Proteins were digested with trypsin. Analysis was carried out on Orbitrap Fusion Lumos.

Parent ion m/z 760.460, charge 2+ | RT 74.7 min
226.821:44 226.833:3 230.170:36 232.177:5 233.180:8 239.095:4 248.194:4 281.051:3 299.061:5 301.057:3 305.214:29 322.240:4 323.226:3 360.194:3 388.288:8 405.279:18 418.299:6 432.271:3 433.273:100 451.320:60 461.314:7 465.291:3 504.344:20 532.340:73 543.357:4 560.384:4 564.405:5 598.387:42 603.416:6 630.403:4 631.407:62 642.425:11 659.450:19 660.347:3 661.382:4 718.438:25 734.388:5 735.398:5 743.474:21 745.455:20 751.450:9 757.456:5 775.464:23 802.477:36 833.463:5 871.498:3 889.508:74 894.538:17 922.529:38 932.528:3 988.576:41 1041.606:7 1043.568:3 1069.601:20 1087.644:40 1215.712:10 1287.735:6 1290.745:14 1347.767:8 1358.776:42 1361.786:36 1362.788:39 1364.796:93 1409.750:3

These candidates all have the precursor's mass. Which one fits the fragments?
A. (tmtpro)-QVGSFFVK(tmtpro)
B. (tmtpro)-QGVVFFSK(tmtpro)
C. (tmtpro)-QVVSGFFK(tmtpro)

Choice C ((tmtpro)-QVVSGFFK(tmtpro)). Number of matched b and y ions: 6 for A, 4 for B and 14 for C.

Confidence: confident, 99%
Annotation: y1 at 451.320; y2 at 598.387; y3 at 745.455; y4 at 802.477; y5 at 889.508; y6 at 988.576; y7 at 1087.644; b1 at 433.273; b2 at 532.340; b3 at 631.407; b4 at 718.438; b5 at 775.464; b6 at 922.529; b7 at 1069.601; y5-H2O at 871.498; b5-H2O at 757.456; a1 at 405.279; a2 at 504.344; a3 at 603.416; a6 at 894.538; a7 at 1041.606; prec-H2O++ at 751.450; intact tag at 305.214